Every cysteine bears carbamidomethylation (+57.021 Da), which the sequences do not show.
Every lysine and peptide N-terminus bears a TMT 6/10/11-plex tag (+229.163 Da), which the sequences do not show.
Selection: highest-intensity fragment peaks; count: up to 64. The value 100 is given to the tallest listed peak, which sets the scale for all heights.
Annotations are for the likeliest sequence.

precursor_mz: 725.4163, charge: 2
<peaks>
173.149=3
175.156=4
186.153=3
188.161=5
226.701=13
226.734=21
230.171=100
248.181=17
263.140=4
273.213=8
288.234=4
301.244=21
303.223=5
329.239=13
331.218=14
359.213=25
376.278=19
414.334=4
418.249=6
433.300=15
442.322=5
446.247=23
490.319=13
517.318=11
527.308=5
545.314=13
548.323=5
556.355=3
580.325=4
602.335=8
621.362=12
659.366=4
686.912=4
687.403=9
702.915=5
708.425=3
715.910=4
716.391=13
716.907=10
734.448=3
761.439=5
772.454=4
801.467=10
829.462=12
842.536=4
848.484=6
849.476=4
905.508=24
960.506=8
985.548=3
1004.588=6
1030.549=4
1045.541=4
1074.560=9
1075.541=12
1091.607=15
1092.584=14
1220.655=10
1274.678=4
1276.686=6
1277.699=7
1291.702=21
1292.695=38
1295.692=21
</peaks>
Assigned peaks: 230.171: cleaved tag, 359.213: b1, 905.508: y7, 446.247: b2, 376.278: y1, 1091.607: y9, 331.218: a1, 545.314: b3, 716.391: b6, 490.319: y2, 829.462: b7, 621.362: y3, 517.318: a3, 716.907: precursor-NH3²⁺, 801.467: a7, 1074.560: b9, 960.506: b8, 602.335: b4, 418.249: a2, 848.484: y6, 1004.588: y8, 527.308: b3-H2O, 849.476: y6 iso1, 659.366: b5, 734.448: y4
Ranking:
#1 ESVGGGLMNK - near certain
PTMs: only the fixed ones | Molecular formula: C56[13C]8H110N14[15N]2O19S | Error: +8.1 ppm | Explained intensity: 52% | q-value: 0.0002 | Order taken from the database: none

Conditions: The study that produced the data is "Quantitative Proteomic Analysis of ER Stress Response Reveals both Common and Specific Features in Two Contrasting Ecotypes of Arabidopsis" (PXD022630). Organism: Arabidopsis thaliana. Conditions of this sample: material: whole seedlings. Digestion of the proteins employed trypsin. Recorded with HCD fragmentation (instrument: Q Exactive).